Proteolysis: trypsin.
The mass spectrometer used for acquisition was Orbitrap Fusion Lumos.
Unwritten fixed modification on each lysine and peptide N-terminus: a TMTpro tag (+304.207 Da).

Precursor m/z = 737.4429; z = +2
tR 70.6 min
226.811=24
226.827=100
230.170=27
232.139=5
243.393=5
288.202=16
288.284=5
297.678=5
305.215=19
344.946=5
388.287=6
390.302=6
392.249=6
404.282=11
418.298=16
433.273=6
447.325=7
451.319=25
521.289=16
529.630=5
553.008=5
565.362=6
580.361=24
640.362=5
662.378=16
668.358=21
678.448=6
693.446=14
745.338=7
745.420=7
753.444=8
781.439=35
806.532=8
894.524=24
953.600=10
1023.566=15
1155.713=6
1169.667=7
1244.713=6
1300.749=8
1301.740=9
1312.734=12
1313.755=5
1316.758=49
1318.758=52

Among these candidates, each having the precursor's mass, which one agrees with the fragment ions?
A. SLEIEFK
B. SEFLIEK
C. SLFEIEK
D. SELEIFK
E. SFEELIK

B, i.e. SEFLIEK.

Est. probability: 99%
Labelled peaks: {"781.439": "b(4)", "451.319": "y(1)", "894.524": "b(5)", "580.361": "y(2)", "668.358": "b(3)", "305.215": "cleaved tag", "521.289": "b(2)", "1023.566": "b(6)", "693.446": "y(3)", "953.600": "y(5)", "806.532": "y(4)", "753.444": "a(4)", "392.249": "b(1)", "640.362": "a(3)"}